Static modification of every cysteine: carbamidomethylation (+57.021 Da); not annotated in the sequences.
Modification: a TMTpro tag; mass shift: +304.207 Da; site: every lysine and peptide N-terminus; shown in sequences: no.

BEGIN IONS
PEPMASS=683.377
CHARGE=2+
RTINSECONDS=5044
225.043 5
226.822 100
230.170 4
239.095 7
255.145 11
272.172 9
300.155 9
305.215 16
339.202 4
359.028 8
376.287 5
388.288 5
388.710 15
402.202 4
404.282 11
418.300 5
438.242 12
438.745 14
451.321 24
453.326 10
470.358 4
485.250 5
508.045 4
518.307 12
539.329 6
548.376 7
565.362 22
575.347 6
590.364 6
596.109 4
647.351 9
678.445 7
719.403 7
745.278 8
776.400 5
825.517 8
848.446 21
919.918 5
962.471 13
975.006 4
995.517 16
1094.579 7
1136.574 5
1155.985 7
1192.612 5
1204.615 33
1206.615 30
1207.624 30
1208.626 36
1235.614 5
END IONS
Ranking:
- VWEEFVPR 0.99
Chemical formula: C59[13C]7H97N13[15N]2O16; Calculated monoisotopic mass: 1364.7413 Da; Bond coverage: 6 of 7; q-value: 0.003; Neutral mass: 1364.739 Da; Peptide ends: one end was not made by the enzyme
Assigned peaks: {"272.17": "y2", "518.31": "y4", "647.35": "y5", "776.40": "y6", "962.47": "y7", "404.28": "b1", "590.36": "b2", "719.40": "b3", "848.45": "b4", "995.52": "b5", "1094.58": "b6", "255.15": "y2-NH3", "376.29": "a1", "305.22": "whole tag"}

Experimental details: The enzyme used for digestion was trypsin. Spectrometer: Orbitrap Fusion Lumos.